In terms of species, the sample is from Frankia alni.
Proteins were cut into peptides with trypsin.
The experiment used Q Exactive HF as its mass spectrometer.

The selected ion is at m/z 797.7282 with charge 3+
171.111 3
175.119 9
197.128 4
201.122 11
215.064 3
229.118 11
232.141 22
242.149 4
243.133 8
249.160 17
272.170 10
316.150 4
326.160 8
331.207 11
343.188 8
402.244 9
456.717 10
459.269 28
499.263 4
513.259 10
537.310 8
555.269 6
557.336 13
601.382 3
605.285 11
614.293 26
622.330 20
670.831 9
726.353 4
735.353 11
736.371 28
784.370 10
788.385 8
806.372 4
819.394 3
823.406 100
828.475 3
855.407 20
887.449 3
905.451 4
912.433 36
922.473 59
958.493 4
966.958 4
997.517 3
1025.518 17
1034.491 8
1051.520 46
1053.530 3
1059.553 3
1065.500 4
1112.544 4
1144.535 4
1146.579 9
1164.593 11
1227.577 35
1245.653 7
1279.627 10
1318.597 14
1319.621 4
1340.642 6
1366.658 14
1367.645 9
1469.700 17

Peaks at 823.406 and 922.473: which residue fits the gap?
The two peaks differ by 99.067; this matches valine (V), residue mass 99.068.

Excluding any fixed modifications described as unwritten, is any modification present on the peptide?
The answer is no.

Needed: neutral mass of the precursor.
Mass (neutral) 2390.163 Da, computed as (m/z − 1.00728) × 3.

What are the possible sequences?
WRPDGTAAGLSDLEVSNYGAVGR, 99%

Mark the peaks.
171.111 [int(GL)], 175.119 [y1], 201.122 [int(LS)], 229.118 [int(DL)], 232.141 [y2], 242.149 [int(AGL)], 243.133 [int(LE)], 316.150 [int(LSD)], 326.160 [b2-NH3], 331.207 [y3], 343.188 [b2], 402.244 [y4], 456.717 [b9++], 459.269 [y5], 513.259 [b10++], 555.269 [b4], 605.285 [b12-H2O++], 614.293 [b12++], 622.330 [y6], 670.831 [b13++], 726.353 [b14-H2O++], 735.353 [b14++], 736.371 [y7], 784.370 [b7], 806.372 [y8-NH3], 819.394 [b16-H2O++], 823.406 [y8], 855.407 [b8], 905.451 [y9-NH3], 912.433 [b9], 922.473 [y9], 966.958 [b18++], 997.517 [a10], 1025.518 [b10], 1034.491 [y10-NH3], 1051.520 [y10], 1112.544 [b11], 1146.579 [y11-H2O], 1164.593 [y11], 1227.577 [b12], 1279.627 [y12], 1340.642 [b13], 1366.658 [y13], 1469.700 [b14]